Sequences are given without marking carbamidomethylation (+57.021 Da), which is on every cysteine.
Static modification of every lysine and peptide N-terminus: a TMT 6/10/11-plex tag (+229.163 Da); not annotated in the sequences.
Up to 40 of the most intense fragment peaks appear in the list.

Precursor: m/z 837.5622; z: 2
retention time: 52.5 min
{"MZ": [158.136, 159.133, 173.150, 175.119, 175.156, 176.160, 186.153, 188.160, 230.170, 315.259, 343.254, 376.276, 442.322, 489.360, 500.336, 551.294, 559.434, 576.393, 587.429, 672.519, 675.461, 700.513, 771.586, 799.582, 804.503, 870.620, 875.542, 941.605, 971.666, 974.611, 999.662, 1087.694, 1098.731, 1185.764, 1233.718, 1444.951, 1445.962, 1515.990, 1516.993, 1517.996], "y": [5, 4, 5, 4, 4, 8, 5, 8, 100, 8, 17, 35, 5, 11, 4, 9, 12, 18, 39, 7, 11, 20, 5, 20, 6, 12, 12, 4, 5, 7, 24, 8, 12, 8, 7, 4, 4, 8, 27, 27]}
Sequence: KLVAEVSLK (0.99)
Modified residues: only the fixed ones | Chemical formula: C69[13C]12H143N14[15N]3O19 | Calculated monoisotopic mass: 1673.1060 Da | Error: +2.3 ppm | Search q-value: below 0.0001 | Protein match: Protein-glutamine gamma-glutamyltransferase 2 (Tgm2, P21981) | Residues: 601-609 | Taxon: Mus musculus | Precursor neutral mass: 1673.110 Da | Order not shown by the fragments: none
Ions assigned: 230.170 is intact tag; 376.276 is y(1); 489.360 is y(2); 500.336 is b(5)++; 559.434 is a(1); 576.393 is y(3); 587.429 is b(1); 672.519 is a(2); 675.461 is y(4); 700.513 is b(2); 771.586 is a(3); 799.582 is b(3); 804.503 is y(5); 870.620 is b(4); 875.542 is y(6); 971.666 is a(5); 974.611 is y(7); 999.662 is b(5); 1087.694 is y(8); 1098.731 is b(6); 1185.764 is b(7)

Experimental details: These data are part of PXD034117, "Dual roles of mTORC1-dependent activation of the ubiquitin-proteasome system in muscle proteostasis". Sample from Mus musculus. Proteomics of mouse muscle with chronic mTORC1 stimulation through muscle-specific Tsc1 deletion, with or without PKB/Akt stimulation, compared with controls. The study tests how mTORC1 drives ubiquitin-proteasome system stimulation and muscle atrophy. Sample details: material: skeletal muscle. Digestion protease: trypsin. The spectra were recorded on Q Exactive HF.